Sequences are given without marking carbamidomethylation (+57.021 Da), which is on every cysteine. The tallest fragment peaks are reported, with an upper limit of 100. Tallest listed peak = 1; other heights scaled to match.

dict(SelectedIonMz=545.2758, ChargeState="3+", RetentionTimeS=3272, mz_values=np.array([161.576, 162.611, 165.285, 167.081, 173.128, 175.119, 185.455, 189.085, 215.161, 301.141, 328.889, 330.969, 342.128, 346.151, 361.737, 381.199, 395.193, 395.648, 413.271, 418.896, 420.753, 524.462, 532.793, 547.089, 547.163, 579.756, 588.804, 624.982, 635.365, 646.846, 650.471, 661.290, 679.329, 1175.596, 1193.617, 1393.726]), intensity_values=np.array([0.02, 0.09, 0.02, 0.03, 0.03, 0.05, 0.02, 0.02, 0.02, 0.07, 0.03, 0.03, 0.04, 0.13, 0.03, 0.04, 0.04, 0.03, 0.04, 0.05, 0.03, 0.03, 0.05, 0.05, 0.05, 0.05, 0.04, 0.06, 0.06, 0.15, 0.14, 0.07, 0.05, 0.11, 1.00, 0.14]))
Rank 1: [-17.0265]-QETVECLRKFNAR
Match probability: 99%
Could also be: none close
Calculated mass: 1632.8042 Da | Cleavages seen: 6 of 12 | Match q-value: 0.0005 | Neutral mass: 1632.806 Da
Fragment assignments:
- y1, 175.119
- y5, 635.365
- y8^2+, 532.793
- y9, 1193.617
- y10^2+, 646.846
- y11, 1393.726
- b3, 342.128
- y9-H2O, 1175.596
- y9-NH3^2+, 588.804

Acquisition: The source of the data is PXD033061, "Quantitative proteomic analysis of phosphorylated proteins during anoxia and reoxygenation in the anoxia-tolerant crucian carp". Source organism: Carassius carassius. Sample conditions: material: brain; extract: phosphopeptides (TiO2 enrichment). The digesting enzyme was trypsin. Mass spectrometer used: Q Exactive.